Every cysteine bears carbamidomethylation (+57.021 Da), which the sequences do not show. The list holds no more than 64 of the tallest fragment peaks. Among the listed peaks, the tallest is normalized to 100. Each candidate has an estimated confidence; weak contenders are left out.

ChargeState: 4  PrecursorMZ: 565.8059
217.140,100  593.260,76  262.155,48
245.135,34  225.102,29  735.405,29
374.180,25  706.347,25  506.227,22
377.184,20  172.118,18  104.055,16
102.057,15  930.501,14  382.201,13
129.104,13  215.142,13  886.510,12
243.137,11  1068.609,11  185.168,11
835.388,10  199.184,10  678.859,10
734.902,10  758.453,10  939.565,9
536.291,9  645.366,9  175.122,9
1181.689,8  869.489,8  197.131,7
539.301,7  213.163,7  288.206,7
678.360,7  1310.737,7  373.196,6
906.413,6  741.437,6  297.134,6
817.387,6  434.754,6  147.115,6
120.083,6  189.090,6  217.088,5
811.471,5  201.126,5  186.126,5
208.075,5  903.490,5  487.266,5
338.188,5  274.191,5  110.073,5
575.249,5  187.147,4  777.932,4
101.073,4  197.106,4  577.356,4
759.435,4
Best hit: MIEIEKPKIETIEISEDSR, 0.99
Modifications: none
Formula: C97H166N24O35S
Monoisotopic mass: 2259.1668 Da
Mass error: +12.2 ppm
Explained intensity: 57%
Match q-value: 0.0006
From protein: DNA-directed RNA polymerase subunit alpha (rpoA, A0A1D2KUK9)
Organism: Brochothrix thermosphacta
Neutral mass: 2259.194 Da
Fragment matches:
ion	m/z
y1	175.122
y2	262.155
y3	377.184
y4	506.227
y5	593.260
y5^2	297.134
y6	706.347
y7	835.388
b2	245.135
b3	374.180
b4	487.266
b13^2	777.932
y5-H2O	575.249
y7-H2O	817.387
b15-NH3^2	869.489
a2	217.140
internal TI-CO	187.147
internal TI-H2O	197.131
internal IS	201.126
internal TI	215.142
internal IE	243.137
immonium E	102.057
immonium M	104.055

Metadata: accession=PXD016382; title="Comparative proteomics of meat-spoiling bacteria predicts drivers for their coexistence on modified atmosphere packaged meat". Recorded for this sample: material: bacterial cells; medium: meat simulation medium; time: exponential growth phase. The protease used was trypsin. Acquisition: HCD on Q Exactive HF-X.